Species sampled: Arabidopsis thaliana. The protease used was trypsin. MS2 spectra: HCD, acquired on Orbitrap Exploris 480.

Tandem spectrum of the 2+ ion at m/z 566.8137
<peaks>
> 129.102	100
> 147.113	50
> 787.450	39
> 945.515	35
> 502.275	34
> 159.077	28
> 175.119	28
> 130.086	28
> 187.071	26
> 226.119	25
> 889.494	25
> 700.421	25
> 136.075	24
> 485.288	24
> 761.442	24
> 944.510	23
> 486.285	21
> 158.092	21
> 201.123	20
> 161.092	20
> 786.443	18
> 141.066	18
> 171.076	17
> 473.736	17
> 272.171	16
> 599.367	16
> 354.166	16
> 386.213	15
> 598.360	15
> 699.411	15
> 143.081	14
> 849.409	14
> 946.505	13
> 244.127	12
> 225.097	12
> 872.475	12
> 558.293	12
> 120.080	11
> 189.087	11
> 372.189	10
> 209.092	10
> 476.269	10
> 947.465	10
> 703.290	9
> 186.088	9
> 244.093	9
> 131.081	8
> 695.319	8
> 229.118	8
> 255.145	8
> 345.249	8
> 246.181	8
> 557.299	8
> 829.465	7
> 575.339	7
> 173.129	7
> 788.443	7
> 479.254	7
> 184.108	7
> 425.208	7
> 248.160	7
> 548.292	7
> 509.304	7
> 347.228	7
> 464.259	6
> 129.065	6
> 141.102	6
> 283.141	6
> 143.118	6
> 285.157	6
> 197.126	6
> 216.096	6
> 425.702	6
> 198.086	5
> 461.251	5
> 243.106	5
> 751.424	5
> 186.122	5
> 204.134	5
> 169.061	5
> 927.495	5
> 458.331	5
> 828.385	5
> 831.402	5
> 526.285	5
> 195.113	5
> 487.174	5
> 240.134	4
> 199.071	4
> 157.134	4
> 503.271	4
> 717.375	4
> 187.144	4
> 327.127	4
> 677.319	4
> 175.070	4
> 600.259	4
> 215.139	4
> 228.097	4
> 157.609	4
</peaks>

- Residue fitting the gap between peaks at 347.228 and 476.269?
  The observed gap, 129.041, agrees with the residue mass of glutamate (E), 129.043.

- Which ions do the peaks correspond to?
  147.113 [y1 +K]; 347.228 [y3 +SI]; 476.269 [y4 +E]; 575.339 [y5 +V]; 761.442 [y7 +SV]; 889.494 [y8 +Q]; 509.304 [y9(2+) +K]; 244.127 [b2 +DK]; 372.189 [b3 +Q]; 558.293 [b5 +SV]; 129.102 [y1-18]; 130.086 [y1-17]; 872.475 [y8-17]; 226.119 [b2-18]

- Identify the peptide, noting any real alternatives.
  DKQSVVESIK
Certainty: 99%

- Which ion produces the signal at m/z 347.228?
  m/z 347.228 is assigned as y3, that is, the last 3 residues (SIK), charge 1+.